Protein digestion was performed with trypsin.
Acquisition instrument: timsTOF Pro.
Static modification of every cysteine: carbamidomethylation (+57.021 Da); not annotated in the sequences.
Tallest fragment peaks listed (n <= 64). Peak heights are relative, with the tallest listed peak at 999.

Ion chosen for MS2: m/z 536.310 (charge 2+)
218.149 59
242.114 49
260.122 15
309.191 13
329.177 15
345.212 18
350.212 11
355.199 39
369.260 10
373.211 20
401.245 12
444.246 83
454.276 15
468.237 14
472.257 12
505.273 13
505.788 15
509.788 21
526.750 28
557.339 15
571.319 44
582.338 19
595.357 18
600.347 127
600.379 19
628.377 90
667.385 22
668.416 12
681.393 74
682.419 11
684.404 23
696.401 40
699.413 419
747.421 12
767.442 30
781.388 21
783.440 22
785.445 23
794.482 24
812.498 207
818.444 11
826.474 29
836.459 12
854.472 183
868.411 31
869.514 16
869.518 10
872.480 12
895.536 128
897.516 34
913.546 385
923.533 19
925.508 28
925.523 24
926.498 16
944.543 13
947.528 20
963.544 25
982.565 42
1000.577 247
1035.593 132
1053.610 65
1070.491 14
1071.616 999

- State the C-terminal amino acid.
  K, lysine.

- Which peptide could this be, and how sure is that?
  ASTIVRPEAK (99%)

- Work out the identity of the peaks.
  - y2, 218.149
- b3-H2O, 242.114
- b3, 260.122
- a4, 345.212
- y6²⁺, 350.212
- b4-H2O, 355.199
- int. IVR, 369.260
- b4, 373.211
- y4, 444.246
- y5-H2O, 582.338
- y5, 600.347
- a6, 600.379
- b6, 628.377
- y6, 699.413
- y7-H2O, 794.482
- y7, 812.498
- a8, 826.474
- b8-H2O, 836.459
- b8, 854.472
- y8-H2O, 895.536
- a9, 897.516
- y8, 913.546
- b9, 925.508
- y9-H2O, 982.565
- y9, 1000.577
- precursor, 1071.616

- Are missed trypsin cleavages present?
  It has none.